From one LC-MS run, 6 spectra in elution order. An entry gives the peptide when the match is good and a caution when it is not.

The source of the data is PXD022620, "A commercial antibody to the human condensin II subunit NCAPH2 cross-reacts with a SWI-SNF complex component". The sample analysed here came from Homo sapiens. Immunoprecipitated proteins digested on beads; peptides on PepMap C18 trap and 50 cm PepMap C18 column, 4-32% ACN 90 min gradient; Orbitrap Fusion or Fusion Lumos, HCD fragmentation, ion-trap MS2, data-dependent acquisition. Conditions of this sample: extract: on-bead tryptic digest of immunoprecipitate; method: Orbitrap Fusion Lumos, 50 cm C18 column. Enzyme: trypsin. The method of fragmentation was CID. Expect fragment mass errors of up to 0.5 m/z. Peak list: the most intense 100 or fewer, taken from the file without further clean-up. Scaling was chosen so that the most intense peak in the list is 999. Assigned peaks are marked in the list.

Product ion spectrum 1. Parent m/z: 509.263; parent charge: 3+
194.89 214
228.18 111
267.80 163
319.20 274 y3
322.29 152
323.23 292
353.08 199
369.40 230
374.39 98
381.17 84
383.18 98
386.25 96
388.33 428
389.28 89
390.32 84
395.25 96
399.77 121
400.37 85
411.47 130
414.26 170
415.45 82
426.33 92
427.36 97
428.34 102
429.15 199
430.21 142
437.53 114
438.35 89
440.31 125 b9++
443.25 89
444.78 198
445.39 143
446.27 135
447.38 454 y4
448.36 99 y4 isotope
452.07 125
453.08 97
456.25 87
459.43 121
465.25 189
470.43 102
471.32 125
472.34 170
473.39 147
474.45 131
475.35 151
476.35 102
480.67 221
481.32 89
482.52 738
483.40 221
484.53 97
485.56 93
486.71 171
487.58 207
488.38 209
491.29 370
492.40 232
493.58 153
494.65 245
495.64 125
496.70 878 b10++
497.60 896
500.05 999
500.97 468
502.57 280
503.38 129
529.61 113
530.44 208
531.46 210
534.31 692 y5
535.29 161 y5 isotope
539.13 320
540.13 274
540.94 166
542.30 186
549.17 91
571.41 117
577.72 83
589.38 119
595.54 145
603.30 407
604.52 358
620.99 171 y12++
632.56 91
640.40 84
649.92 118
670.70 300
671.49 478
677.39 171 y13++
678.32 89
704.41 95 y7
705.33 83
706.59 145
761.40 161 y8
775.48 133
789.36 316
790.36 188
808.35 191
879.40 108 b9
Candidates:
1) N[Deamidated]GLTHQLGGLSQGSR: 0.95
2) NGLTHQ[Deamidated]LGGLSQGSR: 0.05
Intensity explained: 17%; Bonds covered: 8 of 14; Protein: NF-kappa-B-activating protein (NKAP, Q8N5F7); Order taken from the database: N1-G2, T4-L7, G13-R15

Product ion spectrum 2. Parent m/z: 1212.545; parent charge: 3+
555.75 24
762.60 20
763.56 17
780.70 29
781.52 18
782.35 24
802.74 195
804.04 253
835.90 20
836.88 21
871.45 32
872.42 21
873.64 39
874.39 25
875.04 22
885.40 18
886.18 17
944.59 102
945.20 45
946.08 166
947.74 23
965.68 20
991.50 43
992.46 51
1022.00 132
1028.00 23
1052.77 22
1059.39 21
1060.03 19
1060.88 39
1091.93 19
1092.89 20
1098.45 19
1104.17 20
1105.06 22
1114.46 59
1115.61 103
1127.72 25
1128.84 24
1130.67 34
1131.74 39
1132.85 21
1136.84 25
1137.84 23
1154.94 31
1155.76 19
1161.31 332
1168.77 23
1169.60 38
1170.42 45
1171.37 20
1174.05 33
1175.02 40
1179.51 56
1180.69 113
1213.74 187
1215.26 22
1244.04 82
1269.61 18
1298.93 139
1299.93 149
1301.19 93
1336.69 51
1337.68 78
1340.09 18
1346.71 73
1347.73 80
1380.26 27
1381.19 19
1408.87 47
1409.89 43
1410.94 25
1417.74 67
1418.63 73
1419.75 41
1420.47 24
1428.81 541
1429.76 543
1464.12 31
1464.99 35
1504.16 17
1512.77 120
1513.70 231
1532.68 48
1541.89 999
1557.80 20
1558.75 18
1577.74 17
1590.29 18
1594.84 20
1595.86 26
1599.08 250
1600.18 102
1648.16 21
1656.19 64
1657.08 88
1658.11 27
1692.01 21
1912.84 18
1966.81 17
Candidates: none found

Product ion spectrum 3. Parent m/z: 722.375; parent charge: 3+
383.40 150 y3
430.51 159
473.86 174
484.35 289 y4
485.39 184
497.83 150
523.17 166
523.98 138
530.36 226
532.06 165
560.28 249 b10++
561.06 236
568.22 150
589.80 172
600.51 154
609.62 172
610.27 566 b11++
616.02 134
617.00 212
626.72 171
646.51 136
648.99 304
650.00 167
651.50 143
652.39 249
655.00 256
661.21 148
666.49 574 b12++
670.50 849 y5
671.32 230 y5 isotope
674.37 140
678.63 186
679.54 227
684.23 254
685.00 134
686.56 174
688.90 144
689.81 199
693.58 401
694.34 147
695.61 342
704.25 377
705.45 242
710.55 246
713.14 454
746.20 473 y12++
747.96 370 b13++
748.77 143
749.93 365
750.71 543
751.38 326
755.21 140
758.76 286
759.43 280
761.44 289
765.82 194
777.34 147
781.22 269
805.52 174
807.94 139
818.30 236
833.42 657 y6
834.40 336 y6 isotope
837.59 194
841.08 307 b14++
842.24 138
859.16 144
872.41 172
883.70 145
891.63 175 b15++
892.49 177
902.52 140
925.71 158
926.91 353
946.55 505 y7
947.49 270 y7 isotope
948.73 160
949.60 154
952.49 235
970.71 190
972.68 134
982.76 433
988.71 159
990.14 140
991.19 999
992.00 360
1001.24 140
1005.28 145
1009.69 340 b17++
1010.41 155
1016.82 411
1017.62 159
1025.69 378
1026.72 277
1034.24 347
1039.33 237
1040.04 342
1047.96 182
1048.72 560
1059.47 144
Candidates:
1) RKGPSFADMEVLYWTHVK with an M+1 precursor: 0.99
Intensity explained: 25%; Bonds covered: 8 of 17; Protein: Condensin-2 complex subunit H2 (NCAPH2, Q6IBW4); Order taken from the database: R1-F6, A7-E10, H16-V17

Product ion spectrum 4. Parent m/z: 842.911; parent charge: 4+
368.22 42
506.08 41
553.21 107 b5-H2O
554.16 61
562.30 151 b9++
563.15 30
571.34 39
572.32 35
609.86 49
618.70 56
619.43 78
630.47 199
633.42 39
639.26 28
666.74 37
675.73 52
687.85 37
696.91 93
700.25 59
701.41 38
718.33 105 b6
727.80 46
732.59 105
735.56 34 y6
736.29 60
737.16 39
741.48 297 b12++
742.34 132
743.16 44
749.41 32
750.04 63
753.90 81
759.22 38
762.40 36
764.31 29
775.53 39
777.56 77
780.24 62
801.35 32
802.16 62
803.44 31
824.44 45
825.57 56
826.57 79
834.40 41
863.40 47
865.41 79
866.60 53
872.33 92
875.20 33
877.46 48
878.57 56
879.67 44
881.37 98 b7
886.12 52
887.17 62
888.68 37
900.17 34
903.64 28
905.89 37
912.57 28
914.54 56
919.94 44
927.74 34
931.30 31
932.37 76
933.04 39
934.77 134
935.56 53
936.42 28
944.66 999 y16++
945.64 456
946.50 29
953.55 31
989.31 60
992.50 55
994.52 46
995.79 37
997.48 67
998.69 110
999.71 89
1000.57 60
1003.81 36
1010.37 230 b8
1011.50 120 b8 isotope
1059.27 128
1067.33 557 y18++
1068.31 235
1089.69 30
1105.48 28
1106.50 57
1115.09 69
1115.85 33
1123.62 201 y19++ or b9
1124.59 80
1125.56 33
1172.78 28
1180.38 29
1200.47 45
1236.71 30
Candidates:
1) EQQNAFYEILNMPNLNEEQRN[Deamidated]GFIQSLK: 0.50
2) EQQNAFYEILNMPNLN[Deamidated]EEQRNGFIQSLK: 0.10
3) EQQNAFYEILNMPN[Deamidated]LNEEQRNGFIQSLK: 0.10
4) EQQNAFYEILNMPNLNEEQRNGFIQ[Deamidated]SLK: 0.05

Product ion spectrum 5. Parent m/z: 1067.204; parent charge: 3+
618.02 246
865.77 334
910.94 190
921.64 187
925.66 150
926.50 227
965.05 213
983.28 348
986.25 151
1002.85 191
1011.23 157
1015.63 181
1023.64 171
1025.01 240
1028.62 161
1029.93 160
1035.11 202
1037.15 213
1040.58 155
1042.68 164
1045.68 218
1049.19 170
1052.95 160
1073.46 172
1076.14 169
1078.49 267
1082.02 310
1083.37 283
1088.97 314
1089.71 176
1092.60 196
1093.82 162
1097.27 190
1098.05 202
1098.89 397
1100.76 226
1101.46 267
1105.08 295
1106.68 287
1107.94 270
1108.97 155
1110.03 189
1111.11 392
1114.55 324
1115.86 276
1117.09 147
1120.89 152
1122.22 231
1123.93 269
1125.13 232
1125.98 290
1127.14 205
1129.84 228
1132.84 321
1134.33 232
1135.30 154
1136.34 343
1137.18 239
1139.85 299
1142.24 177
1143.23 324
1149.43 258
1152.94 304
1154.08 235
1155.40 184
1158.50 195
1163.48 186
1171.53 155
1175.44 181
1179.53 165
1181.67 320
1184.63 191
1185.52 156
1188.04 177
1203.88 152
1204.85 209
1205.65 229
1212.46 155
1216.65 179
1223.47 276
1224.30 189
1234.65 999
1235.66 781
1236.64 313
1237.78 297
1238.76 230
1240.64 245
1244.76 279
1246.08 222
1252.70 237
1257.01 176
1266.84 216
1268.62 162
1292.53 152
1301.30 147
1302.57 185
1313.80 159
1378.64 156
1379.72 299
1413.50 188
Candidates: no confident match

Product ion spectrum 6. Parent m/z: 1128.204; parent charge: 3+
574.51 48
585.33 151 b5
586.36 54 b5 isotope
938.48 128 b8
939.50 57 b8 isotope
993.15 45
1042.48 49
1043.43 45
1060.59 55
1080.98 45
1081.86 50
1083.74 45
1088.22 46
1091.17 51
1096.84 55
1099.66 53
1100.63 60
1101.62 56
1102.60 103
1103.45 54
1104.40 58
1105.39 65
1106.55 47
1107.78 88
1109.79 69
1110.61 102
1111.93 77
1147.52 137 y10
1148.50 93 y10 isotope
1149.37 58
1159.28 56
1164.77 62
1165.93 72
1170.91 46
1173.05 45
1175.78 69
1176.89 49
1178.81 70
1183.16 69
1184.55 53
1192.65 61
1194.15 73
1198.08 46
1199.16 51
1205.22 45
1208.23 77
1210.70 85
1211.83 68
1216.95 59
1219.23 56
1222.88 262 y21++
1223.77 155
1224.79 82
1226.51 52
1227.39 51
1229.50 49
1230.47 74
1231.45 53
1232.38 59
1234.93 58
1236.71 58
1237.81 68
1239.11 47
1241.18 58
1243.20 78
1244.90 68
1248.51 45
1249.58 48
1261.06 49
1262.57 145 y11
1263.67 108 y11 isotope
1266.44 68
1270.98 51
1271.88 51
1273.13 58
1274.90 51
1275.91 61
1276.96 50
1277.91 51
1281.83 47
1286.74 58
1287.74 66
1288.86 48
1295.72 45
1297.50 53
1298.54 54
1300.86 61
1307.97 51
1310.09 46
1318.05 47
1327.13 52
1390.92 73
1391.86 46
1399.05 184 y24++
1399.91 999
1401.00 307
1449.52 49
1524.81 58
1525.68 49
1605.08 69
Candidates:
1) DIEQVPQQPTYVQALFDFDPQEDGELGFR with an M+1 precursor: 0.50
2) DIEQVPQQPTYVQ[Deamidated]ALFDFDPQEDGELGFR: 0.30